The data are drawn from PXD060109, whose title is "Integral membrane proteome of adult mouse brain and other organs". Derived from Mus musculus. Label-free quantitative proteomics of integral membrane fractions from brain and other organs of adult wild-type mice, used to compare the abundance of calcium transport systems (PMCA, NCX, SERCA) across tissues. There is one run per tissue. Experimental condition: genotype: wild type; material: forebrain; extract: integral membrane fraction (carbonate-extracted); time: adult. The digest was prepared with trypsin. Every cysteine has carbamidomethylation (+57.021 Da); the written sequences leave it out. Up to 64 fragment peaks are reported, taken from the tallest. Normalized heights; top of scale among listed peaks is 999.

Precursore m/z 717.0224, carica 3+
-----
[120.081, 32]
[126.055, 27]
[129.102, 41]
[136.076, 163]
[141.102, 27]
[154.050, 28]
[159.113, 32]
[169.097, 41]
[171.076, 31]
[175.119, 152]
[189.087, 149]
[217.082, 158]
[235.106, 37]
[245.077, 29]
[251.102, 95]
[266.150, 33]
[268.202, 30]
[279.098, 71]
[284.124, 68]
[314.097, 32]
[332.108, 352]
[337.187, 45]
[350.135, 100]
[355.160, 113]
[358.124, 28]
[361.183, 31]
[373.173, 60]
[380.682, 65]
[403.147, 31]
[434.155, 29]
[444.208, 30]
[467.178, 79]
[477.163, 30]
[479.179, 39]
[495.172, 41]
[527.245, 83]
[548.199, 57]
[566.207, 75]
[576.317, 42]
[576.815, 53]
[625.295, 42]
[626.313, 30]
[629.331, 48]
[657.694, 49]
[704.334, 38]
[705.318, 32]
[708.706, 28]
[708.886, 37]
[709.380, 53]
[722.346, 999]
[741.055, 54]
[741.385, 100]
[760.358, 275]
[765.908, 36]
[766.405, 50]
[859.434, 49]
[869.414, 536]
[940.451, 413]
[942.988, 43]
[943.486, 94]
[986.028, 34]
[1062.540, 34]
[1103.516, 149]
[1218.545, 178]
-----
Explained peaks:
175.119 → y1 +R
760.358 → y7
380.682 → y7++
859.434 → y8 +V
169.097 → b2-H2O
159.113 → a2
136.076 → Imm-Y
Plausible peptides:
- SVGKLENNLDGYVPTGDSQR: 60%
- other: 40%
Precursor neutral mass: 2148.045 Da